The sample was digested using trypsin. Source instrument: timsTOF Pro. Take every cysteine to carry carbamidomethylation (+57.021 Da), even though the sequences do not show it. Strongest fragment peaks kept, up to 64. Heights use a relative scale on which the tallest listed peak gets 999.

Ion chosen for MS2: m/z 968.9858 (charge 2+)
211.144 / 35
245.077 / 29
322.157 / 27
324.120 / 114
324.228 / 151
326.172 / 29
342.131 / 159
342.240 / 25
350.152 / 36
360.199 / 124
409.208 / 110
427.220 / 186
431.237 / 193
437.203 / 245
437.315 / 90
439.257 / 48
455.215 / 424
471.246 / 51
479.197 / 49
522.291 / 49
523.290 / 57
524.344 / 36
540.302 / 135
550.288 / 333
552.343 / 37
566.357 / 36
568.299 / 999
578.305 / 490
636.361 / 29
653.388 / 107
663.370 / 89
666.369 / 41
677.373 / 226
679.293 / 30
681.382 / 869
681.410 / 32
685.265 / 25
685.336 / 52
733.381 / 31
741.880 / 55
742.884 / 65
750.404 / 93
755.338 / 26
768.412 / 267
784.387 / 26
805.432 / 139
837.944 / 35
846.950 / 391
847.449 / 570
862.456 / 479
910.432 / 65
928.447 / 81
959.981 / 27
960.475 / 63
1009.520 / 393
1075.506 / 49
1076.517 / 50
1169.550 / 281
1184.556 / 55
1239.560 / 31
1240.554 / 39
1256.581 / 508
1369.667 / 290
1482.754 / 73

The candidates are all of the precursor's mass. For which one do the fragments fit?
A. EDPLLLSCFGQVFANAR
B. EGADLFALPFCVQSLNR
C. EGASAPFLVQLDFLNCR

The answer is A. The matched b and y ions number 22 for A, 0 for B and 0 for C.

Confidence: 99%
Fragment assignments: 360.199 y_3, 431.237 y_4, 578.305 y_5, 677.373 y_6, 805.432 y_7, 862.456 y_8, 1009.520 y_9, 1169.550 y_10, 1256.581 y_11, 1369.667 y_12, 685.336 y_12^2+, 1482.754 y_13, 741.880 y_13^2+, 846.950 y_15^2+, 245.077 b_2, 342.131 b_3, 455.215 b_4, 568.299 b_5, 681.382 b_6, 768.412 b_7, 928.447 b_8, 1075.506 b_9, 1239.560 y_11-17, 837.944 y_15-18^2+, 324.120 b_3-18, 437.203 b_4-18, 550.288 b_5-18, 663.370 b_6-18, 750.404 b_7-18, 910.432 b_8-18, 427.220 a_4, 540.302 a_5, 653.388 a_6, 959.981 precursor-18^2+, 960.475 precursor-17^2+, 211.144 int PL, 324.228 int PLL, 326.172 int DPL, 437.315 int PLLL, 439.257 int DPLL, 524.344 int PLLLS, 847.449 y_15^2+ iso1, 1076.517 b_9 iso1, 1240.554 y_11-17 iso1